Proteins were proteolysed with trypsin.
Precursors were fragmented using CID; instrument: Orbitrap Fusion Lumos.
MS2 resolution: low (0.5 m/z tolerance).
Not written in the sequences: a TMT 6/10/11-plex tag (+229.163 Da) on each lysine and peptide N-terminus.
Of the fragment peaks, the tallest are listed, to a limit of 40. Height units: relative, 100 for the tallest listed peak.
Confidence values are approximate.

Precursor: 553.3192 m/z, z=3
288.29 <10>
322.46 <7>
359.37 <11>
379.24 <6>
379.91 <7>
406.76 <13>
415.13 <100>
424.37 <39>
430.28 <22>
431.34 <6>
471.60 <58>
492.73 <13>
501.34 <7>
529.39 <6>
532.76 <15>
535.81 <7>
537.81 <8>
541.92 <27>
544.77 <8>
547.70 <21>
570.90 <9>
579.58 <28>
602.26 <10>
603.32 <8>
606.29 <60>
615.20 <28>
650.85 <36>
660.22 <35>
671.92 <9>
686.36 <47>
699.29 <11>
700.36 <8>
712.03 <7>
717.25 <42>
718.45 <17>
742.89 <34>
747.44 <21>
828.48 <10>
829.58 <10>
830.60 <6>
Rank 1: FLNLIAGEPDIAR
Confidence in the match: uncertain
Next best: none
Peak assignments:
- 359.37: y3
- 379.24: y7(2+)
- 415.13: y8(2+)
- 471.60: y9(2+)
- 547.70: prec-H2O(3+)
- 650.85: b10(2+)
- 717.25: b4
- 718.45: b4 isotope
- 742.89: b12(2+)
- 828.48: y8